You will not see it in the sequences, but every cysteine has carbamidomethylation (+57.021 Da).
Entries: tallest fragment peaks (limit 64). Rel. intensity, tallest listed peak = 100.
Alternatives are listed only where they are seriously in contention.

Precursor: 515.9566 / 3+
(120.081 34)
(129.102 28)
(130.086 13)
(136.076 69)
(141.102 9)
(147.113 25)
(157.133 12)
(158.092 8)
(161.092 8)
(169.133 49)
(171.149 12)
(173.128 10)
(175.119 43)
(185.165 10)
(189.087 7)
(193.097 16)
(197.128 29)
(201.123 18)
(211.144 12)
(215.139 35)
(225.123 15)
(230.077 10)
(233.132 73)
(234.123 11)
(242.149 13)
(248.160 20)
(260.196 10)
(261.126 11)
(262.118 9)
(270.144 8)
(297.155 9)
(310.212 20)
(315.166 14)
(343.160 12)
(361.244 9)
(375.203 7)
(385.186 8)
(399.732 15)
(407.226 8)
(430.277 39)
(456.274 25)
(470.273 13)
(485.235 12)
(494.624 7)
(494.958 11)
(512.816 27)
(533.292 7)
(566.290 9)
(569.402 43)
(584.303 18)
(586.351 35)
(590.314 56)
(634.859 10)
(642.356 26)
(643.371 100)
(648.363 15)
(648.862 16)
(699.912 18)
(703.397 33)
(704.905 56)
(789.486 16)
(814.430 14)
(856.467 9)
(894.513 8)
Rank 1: M[Oxidation]INFLLRPDIAAR (secure, 99%)
Matched intensity: 39%
Backbone bonds with an ion: 9 of 12
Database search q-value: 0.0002
Organism: Aliivibrio salmonicida
Precursor neutral mass: 1544.848 Da
Order taken from the database: P8-D9, I10-A12
Marked peaks: immonium F at 120.081 | y1-NH3 at 158.092 | y1 at 175.119 | b2-CH4SO at 197.128 | a2 at 233.132 | b2 at 261.126 | int. INF at 375.203 | y7++ at 399.732 | y4 at 430.277 | y8++ at 456.274 | prec-CH4SO+++ at 494.624 | prec-CH4SO+++ iso1 at 494.958 | y9++ at 512.816 | y10++ at 586.351 | y11-NH3++ at 634.859 | y6 at 642.356 | y11++ at 643.371 | y12++ at 699.912 | y8-NH3 at 894.513

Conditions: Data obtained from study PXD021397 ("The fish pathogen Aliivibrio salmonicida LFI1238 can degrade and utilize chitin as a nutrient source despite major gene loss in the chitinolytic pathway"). Source organism: Aliivibrio salmonicida LFI1238. Experimental condition: strain: LFI1238; medium: minimal medium with 1% beta-chitin as sole carbon source; time: mid-exponential phase. Peptides were produced with trypsin as the protease. Precursors were fragmented using HCD; instrument: Q Exactive.